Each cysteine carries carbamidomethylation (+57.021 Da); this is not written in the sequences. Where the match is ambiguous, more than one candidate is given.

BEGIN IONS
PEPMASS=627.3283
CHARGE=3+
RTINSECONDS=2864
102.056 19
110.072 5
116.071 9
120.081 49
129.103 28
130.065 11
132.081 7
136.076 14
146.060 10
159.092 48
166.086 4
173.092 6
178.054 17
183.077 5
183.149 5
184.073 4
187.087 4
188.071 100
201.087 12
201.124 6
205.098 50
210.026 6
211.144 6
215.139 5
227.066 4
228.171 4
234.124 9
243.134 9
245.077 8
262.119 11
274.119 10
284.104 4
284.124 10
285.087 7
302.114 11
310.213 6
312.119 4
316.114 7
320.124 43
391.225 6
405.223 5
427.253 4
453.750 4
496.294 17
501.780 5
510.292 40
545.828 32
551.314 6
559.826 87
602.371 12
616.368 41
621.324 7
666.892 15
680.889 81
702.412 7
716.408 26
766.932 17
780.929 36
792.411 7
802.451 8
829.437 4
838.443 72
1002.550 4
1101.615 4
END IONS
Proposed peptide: GGRRPEGVPLVIEAEDW (0.99)
Mass error: +2.3 ppm
Bonds covered: 10 of 16
Termini: one end was not made by the enzyme
Assigned peaks: 102.06 = immonium E, 159.09 = immonium W, 173.09 = int. EA-CO, 183.08 = int. EA-H2O, 183.15 = int. PL-CO, 187.09 = y1-H2O, 201.09 = int. EA, 205.10 = y1, 211.14 = int. PL, 215.14 = int. IE-CO, 227.07 = int. ED-H2O, 243.13 = int. IE, 245.08 = int. ED, 284.12 = int. PEG, 302.11 = y2-H2O, 310.21 = int. VPL, 316.11 = int. AED, 320.12 = y2, 405.22 = b8^2, 427.25 = b4, 453.75 = b9^2, 501.78 = b10-NH3^2, 510.29 = b10^2, 551.31 = b11-NH3^2, 559.83 = b11^2, 616.37 = b12^2, 621.32 = precursor-H2O^3, 680.89 = b13^2, 716.41 = b14^2, 780.93 = b15^2, 792.41 = b8-NH3, 829.44 = b16-H2O^2, 838.44 = b16^2, 1002.55 = b10-NH3, 1101.62 = b11-NH3

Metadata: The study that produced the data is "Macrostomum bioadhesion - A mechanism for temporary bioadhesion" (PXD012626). In terms of species, the sample is from Macrostomum lignano. The digest was prepared with Lys-N. Spectra from Q Exactive, fragmentation method HCD.